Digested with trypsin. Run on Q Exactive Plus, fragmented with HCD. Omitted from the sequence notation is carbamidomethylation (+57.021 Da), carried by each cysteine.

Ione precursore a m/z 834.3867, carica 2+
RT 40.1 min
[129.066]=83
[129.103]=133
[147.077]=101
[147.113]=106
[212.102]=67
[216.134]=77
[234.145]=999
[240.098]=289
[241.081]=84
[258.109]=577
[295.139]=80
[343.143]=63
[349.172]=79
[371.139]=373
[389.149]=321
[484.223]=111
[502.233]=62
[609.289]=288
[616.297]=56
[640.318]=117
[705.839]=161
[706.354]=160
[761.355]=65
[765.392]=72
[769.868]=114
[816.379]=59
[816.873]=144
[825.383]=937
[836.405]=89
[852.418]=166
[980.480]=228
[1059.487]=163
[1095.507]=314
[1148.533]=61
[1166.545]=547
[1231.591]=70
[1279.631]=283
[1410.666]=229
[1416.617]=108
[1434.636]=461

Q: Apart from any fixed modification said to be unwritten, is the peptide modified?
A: No reportable modification.

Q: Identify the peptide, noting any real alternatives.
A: EQMLADQSRPYDSK, confident, 99%

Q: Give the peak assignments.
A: 129.103 is y1-H2O, 147.113 is y1, 216.134 is y2-H2O, 234.145 is y2, 240.098 is b2-H2O, 241.081 is b2-NH3, 258.109 is b2, 349.172 is y3, 371.139 is b3-H2O, 389.149 is b3, 484.223 is b4-H2O, 502.233 is b4, 609.289 is y5, 640.318 is y11²⁺, 705.839 is y12²⁺, 761.355 is y13-NH3²⁺, 765.392 is y6, 769.868 is y13²⁺, 825.383 is p-H2O²⁺, 852.418 is y7, 980.480 is y8, 1059.487 is b9, 1095.507 is y9, 1148.533 is y10-H2O, 1166.545 is y10, 1279.631 is y11, 1410.666 is y12, 1416.617 is b12-H2O, 1434.636 is b12